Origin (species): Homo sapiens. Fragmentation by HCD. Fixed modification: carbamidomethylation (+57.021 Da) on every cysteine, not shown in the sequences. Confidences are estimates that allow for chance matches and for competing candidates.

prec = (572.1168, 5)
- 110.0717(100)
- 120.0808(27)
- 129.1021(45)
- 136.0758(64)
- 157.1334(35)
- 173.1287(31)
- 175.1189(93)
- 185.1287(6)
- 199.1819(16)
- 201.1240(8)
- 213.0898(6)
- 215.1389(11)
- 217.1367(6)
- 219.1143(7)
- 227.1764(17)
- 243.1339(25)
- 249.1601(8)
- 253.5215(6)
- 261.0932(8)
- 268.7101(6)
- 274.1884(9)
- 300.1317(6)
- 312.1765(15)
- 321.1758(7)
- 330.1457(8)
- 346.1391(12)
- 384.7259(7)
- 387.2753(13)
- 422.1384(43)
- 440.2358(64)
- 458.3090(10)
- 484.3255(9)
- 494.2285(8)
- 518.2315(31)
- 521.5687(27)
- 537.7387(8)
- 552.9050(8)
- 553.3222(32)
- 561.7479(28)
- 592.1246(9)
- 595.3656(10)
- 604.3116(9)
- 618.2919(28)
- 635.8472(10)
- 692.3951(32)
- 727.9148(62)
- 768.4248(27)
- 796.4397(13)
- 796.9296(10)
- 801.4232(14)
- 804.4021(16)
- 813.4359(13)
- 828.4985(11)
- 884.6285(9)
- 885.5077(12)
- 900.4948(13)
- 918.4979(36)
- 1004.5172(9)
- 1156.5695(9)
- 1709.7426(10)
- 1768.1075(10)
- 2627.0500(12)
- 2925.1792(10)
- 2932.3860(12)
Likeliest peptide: KLRMEYLSLMHAIVRTTPYLQHR
Confidence in the match: very likely, 90%
Also possible: n/a
Elemental formula: C128H210N38O32S2
Precursor mass error: +2.1 ppm
Organism: Homo sapiens
Measured neutral mass: 2855.548 Da
Order not fixed by the main ion series: K1-S8, L9-M10, V14-T17, P18-Y19
Fragment matches: {"imm. H": 110.0717, "imm. Y": 136.0758, "internal AI-CO": 157.1334, "internal LS-CO": 173.1287, "y1": 175.1189, "internal AI": 185.1287, "internal LS": 201.1240, "y2": 312.1765, "b5-NH3 2+": 321.1758, "y3": 440.2358, "y4": 553.3222, "y10 2+": 635.8472, "y11 2+": 692.3951, "y12 2+": 727.9148, "y13 2+": 796.4397, "b6-NH3": 804.4021, "y6": 813.4359, "y15 2+": 918.4979, "b8-NH3": 1004.5172}